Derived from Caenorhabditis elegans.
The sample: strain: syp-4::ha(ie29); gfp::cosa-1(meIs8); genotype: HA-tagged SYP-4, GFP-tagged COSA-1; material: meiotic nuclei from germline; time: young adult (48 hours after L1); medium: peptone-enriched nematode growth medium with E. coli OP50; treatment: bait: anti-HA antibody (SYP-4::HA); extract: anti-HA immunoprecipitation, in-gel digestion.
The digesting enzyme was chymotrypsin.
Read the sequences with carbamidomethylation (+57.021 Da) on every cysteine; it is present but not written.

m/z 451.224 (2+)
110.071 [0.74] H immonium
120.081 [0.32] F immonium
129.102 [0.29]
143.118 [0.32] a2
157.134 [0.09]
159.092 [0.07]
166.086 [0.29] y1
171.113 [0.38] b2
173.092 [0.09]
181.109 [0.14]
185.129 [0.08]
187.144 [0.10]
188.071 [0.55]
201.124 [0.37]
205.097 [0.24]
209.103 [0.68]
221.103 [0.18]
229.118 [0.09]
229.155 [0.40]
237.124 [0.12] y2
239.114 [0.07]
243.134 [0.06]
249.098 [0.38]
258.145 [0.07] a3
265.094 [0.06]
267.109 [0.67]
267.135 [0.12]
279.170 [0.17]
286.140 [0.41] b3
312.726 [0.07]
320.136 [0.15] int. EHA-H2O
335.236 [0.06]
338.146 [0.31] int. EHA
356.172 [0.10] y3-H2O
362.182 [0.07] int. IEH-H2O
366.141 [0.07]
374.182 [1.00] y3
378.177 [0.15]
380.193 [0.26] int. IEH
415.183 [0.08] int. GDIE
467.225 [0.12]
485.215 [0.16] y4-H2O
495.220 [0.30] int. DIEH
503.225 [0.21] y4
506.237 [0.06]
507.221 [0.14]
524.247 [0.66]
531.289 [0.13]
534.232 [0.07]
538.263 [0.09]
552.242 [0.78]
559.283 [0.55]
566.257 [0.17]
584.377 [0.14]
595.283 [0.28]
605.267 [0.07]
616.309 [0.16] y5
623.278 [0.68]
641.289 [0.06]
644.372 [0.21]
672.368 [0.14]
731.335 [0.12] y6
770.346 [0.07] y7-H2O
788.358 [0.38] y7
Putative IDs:
#1 LGDIEHAF | almost certain
Modified residues: none | Formula: C41H60N10O13 | Matched intensity: 39% | Cleavages seen: 7 of 7 | Observed mass: 900.433 Da